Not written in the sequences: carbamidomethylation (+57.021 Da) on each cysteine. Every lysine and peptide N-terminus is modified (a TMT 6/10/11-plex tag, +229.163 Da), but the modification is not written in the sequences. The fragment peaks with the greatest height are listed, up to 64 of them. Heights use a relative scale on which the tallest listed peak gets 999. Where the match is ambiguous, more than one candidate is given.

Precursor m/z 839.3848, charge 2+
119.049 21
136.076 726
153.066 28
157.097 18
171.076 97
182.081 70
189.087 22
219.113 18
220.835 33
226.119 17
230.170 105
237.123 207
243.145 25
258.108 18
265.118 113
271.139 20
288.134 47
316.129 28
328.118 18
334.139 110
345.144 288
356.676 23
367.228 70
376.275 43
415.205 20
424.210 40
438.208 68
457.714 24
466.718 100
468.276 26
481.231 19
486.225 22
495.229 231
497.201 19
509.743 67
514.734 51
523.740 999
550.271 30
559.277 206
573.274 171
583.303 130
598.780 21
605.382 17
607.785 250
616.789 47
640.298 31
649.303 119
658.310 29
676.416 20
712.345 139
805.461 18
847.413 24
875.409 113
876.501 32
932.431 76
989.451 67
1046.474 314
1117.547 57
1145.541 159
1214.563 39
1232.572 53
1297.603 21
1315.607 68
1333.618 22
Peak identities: 182.081 (y1+ +Y), 345.144 (y2+ +Y), 367.228 (b1+ +H), 468.276 (b2+ +T), 583.303 (b3+ +D), 712.345 (b4+ +E), 875.409 (b5+ +Y), 932.431 (b6+ +G), 466.718 (b6++), 989.451 (b7+ +G), 495.229 (b7++), 1046.474 (b8+ +G), 523.740 (b8++), 1145.541 (b9+ +V), 573.274 (b9++), 1232.572 (b10+ +S), 616.789 (b10++), 1333.618 (b11+ +T), 457.714 (b6-H2O++), 486.225 (b7-H2O++), 514.734 (b8-H2O++), 1214.563 (b10-H2O+), 607.785 (b10-H2O++), 1315.607 (b11-H2O+), 658.310 (b11-H2O++), 847.413 (a5+), 1117.547 (a9+), 157.097 (internal GV), 171.076 (internal ST-H2O), 189.087 (internal ST), 237.123 (internal TY-CO), 265.118 (internal TY), 271.139 (internal GGGV), 136.076 (Imm-Y), 230.170 (intact tag)
Possible peptides:
1) HTDEYGGGVSTYY [high, 99%]
From protein: Adenylyl-sulfate reductase subunit alpha (DQK91_00230, A0A6P1ZPA3)
Location: 547-559
Species: Oceanidesulfovibrio marinus
Measured neutral mass: 1676.755 Da
Cleavage: one end was not made by the enzyme
Order taken from the database: none

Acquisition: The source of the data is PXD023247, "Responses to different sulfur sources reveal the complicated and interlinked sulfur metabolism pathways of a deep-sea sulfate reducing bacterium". The sample originates from Oceanidesulfovibrio marinus. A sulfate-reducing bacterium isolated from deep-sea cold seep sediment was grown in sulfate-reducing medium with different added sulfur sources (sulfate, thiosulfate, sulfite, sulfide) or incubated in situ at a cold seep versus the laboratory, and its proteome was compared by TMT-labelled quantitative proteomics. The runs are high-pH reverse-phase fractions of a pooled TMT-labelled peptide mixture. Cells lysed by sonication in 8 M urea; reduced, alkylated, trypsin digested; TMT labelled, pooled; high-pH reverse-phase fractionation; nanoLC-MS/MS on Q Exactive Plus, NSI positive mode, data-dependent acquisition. Experimental condition: run type: fraction series; strain: CS1; material: cells. The proteins underwent trypsin digestion. Fragmentation was carried out by HCD, with Q Exactive Plus as the instrument.